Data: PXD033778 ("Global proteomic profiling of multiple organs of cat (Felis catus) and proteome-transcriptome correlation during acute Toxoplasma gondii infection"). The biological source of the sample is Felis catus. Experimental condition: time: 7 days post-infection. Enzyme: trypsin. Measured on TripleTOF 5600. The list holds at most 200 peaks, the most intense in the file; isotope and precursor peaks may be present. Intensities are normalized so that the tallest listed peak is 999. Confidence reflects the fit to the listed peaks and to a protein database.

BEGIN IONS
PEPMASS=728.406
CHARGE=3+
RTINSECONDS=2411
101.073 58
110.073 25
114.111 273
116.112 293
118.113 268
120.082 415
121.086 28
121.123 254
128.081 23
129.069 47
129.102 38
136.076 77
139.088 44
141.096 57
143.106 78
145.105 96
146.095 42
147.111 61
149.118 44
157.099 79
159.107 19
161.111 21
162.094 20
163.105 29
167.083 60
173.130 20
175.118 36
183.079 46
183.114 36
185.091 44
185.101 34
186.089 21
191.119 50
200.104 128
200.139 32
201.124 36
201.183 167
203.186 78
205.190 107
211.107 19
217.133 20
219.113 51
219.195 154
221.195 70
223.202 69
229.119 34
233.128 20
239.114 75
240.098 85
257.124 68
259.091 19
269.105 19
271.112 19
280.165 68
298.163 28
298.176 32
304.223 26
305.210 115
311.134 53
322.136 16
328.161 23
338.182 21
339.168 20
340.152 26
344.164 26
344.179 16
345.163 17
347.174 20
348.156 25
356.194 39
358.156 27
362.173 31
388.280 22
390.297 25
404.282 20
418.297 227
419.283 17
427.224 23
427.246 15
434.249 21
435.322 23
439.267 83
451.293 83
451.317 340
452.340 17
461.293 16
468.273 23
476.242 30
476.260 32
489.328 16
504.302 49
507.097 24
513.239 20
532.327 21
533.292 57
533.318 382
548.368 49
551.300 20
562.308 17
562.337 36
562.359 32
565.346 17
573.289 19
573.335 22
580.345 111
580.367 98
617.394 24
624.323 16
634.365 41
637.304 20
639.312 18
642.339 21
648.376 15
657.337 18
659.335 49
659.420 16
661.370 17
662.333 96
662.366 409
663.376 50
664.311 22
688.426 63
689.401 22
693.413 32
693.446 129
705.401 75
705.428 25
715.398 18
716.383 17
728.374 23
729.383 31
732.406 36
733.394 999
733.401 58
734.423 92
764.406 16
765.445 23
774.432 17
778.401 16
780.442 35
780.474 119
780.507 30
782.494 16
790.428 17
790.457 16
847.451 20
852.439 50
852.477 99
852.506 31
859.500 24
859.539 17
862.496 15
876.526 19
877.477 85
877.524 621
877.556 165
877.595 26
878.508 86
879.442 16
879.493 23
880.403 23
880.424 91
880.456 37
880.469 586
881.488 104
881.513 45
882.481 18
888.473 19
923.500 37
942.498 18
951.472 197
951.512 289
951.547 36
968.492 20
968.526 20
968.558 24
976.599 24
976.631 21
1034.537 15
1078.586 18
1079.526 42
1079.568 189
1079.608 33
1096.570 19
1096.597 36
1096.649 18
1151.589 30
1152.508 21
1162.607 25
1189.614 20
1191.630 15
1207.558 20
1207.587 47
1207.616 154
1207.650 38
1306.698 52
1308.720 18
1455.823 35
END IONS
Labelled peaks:
ion	m/z
reporter	114.111
reporter	116.112
reporter	118.113
reporter	121.123
int PSL-18	280.165
int PSL	298.176
intact tag	305.210
int AQQ	328.161
int EAF	348.156
int QQV	356.194
a1	390.297
b1	418.297
y5^2+	439.267
y1	451.317
b2	533.318
y2-18	562.359
y2	580.367
a3	634.365
b3	662.366
y3	693.446
b4-18	715.398
b4	733.401
y4	780.474
a5	852.477
y5	877.524
b5	880.469
b6	951.512
y6	976.599
b7	1079.568
b8-18	1189.614
b8	1207.616
b9	1306.698
Possible sequences:
1) [iTRAQ8plex]-LDEAFAQQVPSLEK[iTRAQ8plex]: 0.99
Molecular formula: C84[13C]14H159N23[15N]2O30
Calculated monoisotopic mass: 2182.2095 Da
Bond coverage: 13 of 13
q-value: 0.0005
Stretches of unproven order: none